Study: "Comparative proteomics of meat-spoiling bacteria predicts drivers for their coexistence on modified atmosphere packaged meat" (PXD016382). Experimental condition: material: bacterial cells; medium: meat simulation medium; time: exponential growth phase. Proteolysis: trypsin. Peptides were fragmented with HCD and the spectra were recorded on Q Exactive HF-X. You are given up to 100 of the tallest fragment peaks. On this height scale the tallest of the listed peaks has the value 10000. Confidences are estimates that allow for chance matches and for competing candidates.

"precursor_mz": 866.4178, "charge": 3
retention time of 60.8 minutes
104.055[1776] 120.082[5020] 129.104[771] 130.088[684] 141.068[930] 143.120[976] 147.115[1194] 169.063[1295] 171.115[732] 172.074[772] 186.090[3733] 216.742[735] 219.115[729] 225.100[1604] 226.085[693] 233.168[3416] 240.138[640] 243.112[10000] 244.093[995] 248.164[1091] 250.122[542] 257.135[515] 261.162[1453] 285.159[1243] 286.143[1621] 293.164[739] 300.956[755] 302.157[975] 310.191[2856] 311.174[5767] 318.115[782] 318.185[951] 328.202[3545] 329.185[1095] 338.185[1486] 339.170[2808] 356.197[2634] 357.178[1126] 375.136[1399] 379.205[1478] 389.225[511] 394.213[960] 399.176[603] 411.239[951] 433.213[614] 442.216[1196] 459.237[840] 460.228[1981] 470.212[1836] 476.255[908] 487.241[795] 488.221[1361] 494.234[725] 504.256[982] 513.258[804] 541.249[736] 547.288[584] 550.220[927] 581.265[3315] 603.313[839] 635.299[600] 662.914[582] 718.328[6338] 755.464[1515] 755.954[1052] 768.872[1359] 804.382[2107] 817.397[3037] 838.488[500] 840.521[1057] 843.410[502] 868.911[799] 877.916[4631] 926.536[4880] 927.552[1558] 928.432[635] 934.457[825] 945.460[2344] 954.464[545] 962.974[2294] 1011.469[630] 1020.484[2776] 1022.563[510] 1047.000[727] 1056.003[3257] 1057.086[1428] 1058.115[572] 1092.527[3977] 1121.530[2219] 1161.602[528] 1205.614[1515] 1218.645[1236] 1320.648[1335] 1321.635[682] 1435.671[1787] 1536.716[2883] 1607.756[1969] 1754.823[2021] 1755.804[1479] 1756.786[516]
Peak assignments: 104.055 (imm. M), 120.082 (imm. F), 129.104 (y1-H2O), 130.088 (y1-NH3), 143.120 (GL-CO internal), 147.115 (y1), 169.063 (b2-NH3), 171.115 (GL internal), 172.074 (NG internal), 186.090 (b2), 219.115 (FA internal), 225.100 (b3-H2O), 226.085 (b3-NH3), 233.168 (IF-CO internal), 243.112 (b3), 248.164 (y2), 261.162 (IF internal), 285.159 (NGL internal), 286.143 (DGI internal), 302.157 (GLM internal), 318.115 (MAD internal), 318.185 (GIF internal), 328.202 (a4), 338.185 (b4-H2O), 339.170 (b4-NH3), 356.197 (b4), 357.178 (ADGI internal), 375.136 (MADG internal), 379.205 (y3), 389.225 (LFQ internal), 433.213 (DGIF internal), 470.212 (b5-NH3), 487.241 (b5), 494.234 (y4), 541.249 (b6-NH3), 581.265 (y5), 603.313 (y10++), 718.328 (y6), 804.382 (y14++), 817.397 (y7), 843.410 (b9), 868.911 (y15-H2O++), 877.916 (y15++), 928.432 (y8-NH3), 934.457 (y16++), 945.460 (y8), 954.464 (y17-NH3++), 962.974 (y17++), 1020.484 (y18++), 1047.000 (y19-H2O++), 1056.003 (y19++), 1092.527 (y9), 1121.530 (y20++), 1205.614 (y10), 1320.648 (y11), 1435.671 (y12), 1536.716 (y13), 1607.756 (y14), 1754.823 (y15)
Call: ANGLMADGIFATDDLFQVHSDMTK (99%)
Mods: none | Formula: C112H173N29O38S2 | Calculated monoisotopic mass: 2596.1938 Da | Cleavages seen: 22 of 23 | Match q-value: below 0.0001 | Precursor neutral mass: 2596.232 Da | Order taken from the database: A1-N2